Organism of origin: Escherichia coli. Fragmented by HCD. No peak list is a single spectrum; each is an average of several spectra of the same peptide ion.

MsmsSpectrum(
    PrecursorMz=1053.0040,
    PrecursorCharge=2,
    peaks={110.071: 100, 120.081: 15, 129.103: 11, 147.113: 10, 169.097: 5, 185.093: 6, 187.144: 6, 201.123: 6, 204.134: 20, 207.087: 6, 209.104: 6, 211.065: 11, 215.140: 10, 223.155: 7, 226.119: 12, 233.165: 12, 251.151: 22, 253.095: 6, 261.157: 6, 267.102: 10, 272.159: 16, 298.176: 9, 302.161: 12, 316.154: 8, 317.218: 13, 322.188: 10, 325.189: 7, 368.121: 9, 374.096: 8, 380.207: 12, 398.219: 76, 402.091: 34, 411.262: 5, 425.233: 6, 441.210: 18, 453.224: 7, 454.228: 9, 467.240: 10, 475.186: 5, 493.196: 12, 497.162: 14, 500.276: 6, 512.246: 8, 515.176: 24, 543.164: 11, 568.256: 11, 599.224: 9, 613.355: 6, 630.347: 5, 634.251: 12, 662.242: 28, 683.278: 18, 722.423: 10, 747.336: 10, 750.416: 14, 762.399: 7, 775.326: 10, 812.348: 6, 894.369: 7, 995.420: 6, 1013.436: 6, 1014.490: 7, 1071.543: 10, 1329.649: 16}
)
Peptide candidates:
- FLHC[Hex]LPAFHDDQTTLGK 0.99
Calculated mass: 2103.9935 Da; Intensity explained: 44%; Cleavages seen: 8 of 16
Annotated peaks:
ion	m/z
Imm-H	110.071
Imm-F	120.081
y1-H2O	129.103
y1	147.113
y2	204.134
a2	233.165
b2	261.157
int(TLG)	272.159
y3	317.218
int(HDD)	368.121
b3-H2O	380.207
b3	398.219
int(PAFH)	453.224
int(PAFHD)	568.256
y6-NH3	630.347
int(PAFHDD)	683.278
y7	762.399
y9	1014.490
y12	1329.649